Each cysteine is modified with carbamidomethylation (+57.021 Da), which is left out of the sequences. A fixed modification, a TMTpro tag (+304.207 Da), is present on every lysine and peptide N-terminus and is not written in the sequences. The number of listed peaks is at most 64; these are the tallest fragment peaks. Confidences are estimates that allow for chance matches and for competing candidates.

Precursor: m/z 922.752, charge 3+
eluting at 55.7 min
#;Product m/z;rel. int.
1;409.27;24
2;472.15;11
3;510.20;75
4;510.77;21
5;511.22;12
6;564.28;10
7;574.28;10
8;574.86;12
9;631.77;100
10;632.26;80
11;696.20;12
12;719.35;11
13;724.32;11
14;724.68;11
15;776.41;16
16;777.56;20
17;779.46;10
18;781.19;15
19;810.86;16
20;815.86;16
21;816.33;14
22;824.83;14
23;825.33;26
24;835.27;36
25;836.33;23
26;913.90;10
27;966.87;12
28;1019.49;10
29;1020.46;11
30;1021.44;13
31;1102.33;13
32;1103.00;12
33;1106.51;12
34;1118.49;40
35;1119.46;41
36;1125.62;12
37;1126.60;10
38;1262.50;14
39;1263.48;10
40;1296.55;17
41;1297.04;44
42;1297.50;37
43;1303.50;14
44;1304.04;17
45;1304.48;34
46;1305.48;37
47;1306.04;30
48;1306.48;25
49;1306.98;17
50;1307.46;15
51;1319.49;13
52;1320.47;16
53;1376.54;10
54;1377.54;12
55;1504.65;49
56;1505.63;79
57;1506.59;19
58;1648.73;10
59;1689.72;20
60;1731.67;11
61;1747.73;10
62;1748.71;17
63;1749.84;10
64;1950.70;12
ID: RPSGDSDQDGAGGGSPWGSQWSDR
Estimated confidence: 99%
Modified residues: only the fixed ones
Formula: C108[13C]7H169N35[15N]2O43
Calculated monoisotopic mass: 2765.2351 Da
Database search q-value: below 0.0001
Protein's organism: Streptomyces formicae
Fragment assignments: 835.27 y7; 1021.44 y8; 1118.49 y9; 1376.54 y13; 1747.73 y17; 409.27 b5^2+; 1019.49 b7; 510.20 b7^2+; 574.28 b8^2+; 696.20 b11^2+; 781.19 b14^2+; 1648.73 b15; 825.33 b15^2+; 1102.33 b20^2+; 1297.04 b23^2+; 815.86 b15-H2O^2+; 631.77 b9^2+ or y11^2+; 724.32 y14^2+ or b12^2+; 1262.50 y11 or b9; 1319.49 y12 or b10; 1504.65 y15 or b13; 836.33 y7 13C

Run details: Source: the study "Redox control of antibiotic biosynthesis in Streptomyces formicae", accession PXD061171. Sample source (organism): Streptomyces formicae. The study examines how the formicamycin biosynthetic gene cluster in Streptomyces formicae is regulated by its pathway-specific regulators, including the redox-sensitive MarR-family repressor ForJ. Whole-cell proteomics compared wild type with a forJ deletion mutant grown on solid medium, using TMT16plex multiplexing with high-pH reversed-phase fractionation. Conditions of this sample: material: whole-cell biomass; medium: SFM agar; time: 5 days growth. The digestion used trypsin. Spectra from Orbitrap Eclipse, fragmentation method CID. The fragment scans are low resolution (about ±0.5 m/z).